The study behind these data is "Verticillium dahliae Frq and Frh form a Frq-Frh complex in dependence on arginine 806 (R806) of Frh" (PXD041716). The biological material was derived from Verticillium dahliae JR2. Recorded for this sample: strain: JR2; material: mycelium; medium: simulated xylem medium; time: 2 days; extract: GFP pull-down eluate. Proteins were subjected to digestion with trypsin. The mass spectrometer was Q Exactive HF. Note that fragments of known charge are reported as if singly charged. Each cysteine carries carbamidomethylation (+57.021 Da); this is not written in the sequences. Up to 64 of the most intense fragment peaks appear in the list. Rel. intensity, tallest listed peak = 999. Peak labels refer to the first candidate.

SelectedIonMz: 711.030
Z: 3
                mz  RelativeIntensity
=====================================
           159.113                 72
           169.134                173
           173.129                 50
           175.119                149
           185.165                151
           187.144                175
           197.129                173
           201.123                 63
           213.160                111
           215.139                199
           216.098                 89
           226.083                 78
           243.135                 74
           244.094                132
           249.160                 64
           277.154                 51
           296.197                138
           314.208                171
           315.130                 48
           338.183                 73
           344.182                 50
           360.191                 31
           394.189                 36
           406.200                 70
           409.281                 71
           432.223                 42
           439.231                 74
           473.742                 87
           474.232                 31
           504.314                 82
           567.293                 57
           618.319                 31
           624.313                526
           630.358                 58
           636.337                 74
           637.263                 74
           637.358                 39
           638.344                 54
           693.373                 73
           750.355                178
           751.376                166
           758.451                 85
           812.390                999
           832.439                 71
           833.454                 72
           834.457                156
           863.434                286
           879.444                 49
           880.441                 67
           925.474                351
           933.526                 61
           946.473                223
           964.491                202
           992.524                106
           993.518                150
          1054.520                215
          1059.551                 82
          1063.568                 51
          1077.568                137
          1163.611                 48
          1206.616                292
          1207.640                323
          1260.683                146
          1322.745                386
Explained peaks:
* 175.119 = y1 +R
* 338.183 = y2 +Y
* 439.231 = y3 +T
* 567.293 = y4 +Q
* 624.313 = y5 +G
* 812.390 = y7 +TS
* 925.474 = y8 +I
* 1054.520 = y9 +E
* 244.094 = b2 +NE
* 315.130 = b3 +A
* 637.263 = b6 +QGH
* 750.355 = b7 +I
* 863.434 = b8 +I
* 432.223 = b8^2
* 964.491 = b9 +T
* 1077.568 = b10 +L
* 1206.616 = b11 +E
* 226.083 = b2-H2O
* 946.473 = b9-H2O
* 473.742 = b9-H2O^2
* 474.232 = b9-NH3^2
* 1059.551 = b10-H2O
* 216.098 = a2
* 187.144 = internal IT-CO
* 197.129 = internal IT-H2O
* 215.139 = internal IT
* 243.135 = internal LE
* 344.182 = internal TLE
Proposed sequence: NEAQGHIITLEITSGQTYR [firm, 99%]
Modified residues: none
Chemical formula: C91H147N27O32
Calculated mass: 2130.0705 Da
Cleavages seen: 14 of 18
From protein: Small nuclear ribonucleoprotein Sm D3 (BJF96_g9380, A0A2J8BRC9)
Position in protein: 13-31
Species: Verticillium dahliae
Specificity: one end was not made by the enzyme
Order not shown by the fragments: N1-E2, Q4-H6, T13-S14